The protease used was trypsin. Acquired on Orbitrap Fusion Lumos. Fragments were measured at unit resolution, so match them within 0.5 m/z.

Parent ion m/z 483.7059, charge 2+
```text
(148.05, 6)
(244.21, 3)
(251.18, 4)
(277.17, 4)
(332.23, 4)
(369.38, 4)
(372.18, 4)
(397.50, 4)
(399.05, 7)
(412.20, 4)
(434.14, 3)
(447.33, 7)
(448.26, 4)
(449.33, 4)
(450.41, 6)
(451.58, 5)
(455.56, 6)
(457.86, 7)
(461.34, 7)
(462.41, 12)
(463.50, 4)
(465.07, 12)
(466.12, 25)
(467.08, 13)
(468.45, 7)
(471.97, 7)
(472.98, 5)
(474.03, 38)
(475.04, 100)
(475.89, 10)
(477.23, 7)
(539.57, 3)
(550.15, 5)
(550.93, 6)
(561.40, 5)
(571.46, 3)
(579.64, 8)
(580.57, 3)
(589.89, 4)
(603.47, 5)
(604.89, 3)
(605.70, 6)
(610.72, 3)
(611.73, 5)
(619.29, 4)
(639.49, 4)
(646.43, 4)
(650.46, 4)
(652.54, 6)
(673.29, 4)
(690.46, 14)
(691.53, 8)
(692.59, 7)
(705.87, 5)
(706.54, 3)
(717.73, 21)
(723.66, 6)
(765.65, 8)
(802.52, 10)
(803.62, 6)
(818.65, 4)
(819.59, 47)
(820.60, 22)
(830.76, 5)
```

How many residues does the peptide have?
It has 8 residues.

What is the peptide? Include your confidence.
FIADNEEE (secure, 98%)

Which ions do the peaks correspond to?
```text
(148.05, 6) unassigned
(244.21, 3) unassigned
(251.18, 4) unassigned
(277.17, 4) y2
(332.23, 4) b3
(369.38, 4) unassigned
(372.18, 4) unassigned
(397.50, 4) unassigned
(399.05, 7) unassigned
(412.20, 4) unassigned
(434.14, 3) unassigned
(447.33, 7) b4
(448.26, 4) unassigned
(449.33, 4) unassigned
(450.41, 6) unassigned
(451.58, 5) unassigned
(455.56, 6) unassigned
(457.86, 7) unassigned
(461.34, 7) unassigned
(462.41, 12) unassigned
(463.50, 4) unassigned
(465.07, 12) unassigned
(466.12, 25) unassigned
(467.08, 13) unassigned
(468.45, 7) unassigned
(471.97, 7) unassigned
(472.98, 5) unassigned
(474.03, 38) unassigned
(475.04, 100) parent-18^2
(475.89, 10) unassigned
(477.23, 7) unassigned
(539.57, 3) unassigned
(550.15, 5) unassigned
(550.93, 6) unassigned
(561.40, 5) b5
(571.46, 3) unassigned
(579.64, 8) unassigned
(580.57, 3) unassigned
(589.89, 4) unassigned
(603.47, 5) unassigned
(604.89, 3) unassigned
(605.70, 6) unassigned
(610.72, 3) unassigned
(611.73, 5) unassigned
(619.29, 4) unassigned
(639.49, 4) unassigned
(646.43, 4) unassigned
(650.46, 4) unassigned
(652.54, 6) unassigned
(673.29, 4) unassigned
(690.46, 14) b6
(691.53, 8) b6 M+1
(692.59, 7) unassigned
(705.87, 5) unassigned
(706.54, 3) y6
(717.73, 21) unassigned
(723.66, 6) unassigned
(765.65, 8) unassigned
(802.52, 10) b7-17 or y7-17
(803.62, 6) unassigned
(818.65, 4) unassigned
(819.59, 47) y7 or b7
(820.60, 22) unassigned
(830.76, 5) unassigned
```